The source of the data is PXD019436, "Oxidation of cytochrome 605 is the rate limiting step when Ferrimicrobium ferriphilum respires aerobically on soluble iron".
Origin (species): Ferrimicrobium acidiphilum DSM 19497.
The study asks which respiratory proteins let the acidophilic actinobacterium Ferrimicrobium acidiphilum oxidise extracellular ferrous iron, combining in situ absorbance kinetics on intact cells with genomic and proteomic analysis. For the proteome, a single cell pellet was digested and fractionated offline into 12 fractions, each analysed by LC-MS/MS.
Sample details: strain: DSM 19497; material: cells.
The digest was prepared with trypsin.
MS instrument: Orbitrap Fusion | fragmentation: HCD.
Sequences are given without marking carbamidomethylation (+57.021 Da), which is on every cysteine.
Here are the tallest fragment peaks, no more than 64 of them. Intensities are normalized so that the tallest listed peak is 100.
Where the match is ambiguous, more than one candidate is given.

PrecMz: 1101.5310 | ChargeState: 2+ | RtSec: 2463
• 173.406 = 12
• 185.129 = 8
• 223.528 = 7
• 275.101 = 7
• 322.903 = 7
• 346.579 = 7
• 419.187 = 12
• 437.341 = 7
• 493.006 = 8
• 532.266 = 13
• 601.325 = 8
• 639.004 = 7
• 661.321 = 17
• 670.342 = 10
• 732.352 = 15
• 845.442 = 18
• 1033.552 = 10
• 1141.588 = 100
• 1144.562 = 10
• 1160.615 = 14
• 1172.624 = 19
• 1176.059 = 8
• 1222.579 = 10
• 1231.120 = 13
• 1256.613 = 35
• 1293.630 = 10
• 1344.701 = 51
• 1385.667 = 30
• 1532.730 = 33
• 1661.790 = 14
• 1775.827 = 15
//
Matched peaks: {"419.187": "y3 +EDR", "532.266": "y4 +L", "661.321": "y5 +E", "732.352": "y6 +A", "845.442": "y7 +L", "1141.588": "y10 +PQA", "1256.613": "y11 +D", "1385.667": "y12 +E", "1532.730": "y13 +F", "1661.790": "y14 +E", "1775.827": "y15 +N", "185.129": "b2 +IA", "670.342": "b6"}
Putative IDs:
1) IALENEFEDPQALAELEDR (0.99)
Modifications: none
Elemental formula: C95H148N24O36
Calculated monoisotopic mass: 2201.0488 Da
Cleavages seen: 12 of 18
From protein: DNA repair protein RecN (recN, A0A0D8FYB3)
Location: 261-279
Measured neutral mass: 2201.047 Da
Residues whose order the peaks leave open: I1-A2, L3-E4, P10-A12, E17-R19